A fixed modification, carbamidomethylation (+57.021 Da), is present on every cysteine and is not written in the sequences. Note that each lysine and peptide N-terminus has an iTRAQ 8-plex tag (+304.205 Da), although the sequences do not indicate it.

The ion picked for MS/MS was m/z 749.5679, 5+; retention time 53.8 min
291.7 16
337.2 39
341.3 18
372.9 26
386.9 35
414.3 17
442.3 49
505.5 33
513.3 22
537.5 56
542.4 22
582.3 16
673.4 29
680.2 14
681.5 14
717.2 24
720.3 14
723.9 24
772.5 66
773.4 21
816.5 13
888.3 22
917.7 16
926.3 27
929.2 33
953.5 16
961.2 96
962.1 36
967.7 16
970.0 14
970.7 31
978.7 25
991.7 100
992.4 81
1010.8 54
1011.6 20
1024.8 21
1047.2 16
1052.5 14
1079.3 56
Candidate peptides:
#1 HACVPVDFEEVHVSSNADEEDIRNAIM[+15.9949]AIR 99%
Modifications: oxidation on M27
Calculated mass: 3742.7986 Da
Precursor mass error: +1.2 ppm
Backbone bonds with an ion: 14 of 29
Source protein: Isocitrate dehydrogenase [NAD] subunit gamma 1, mitochondrial (Idh3g, P41565)
Peak assignments: 337.2: b3^2, 341.3: y3-H2O, 386.9: b4^2, 414.3: a1, 442.3: b1, 513.3: b2, 537.5: y9^2, 542.4: b7^2, 673.4: b3, 680.2: b9^2, 723.9: y12^2, 772.5: b4, 773.4: b4 M+1, 917.7: y16^2, 926.3: y24^3, 929.2: b22^3, 961.2: y17^2, 991.7: y26^3, 1010.8: y18^2, 1024.8: y27^3, 1079.3: y19^2

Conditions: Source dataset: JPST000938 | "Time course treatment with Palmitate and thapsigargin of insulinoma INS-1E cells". The biological material was derived from Rattus rattus. The sample: material: INS-1E insulinoma cells; strain: INS-1E. Proteolysis: trypsin. For these measurements the instrument was LTQ Orbitrap Velos and fragmentation was done by CID. Fragment tolerance: 0.5 m/z.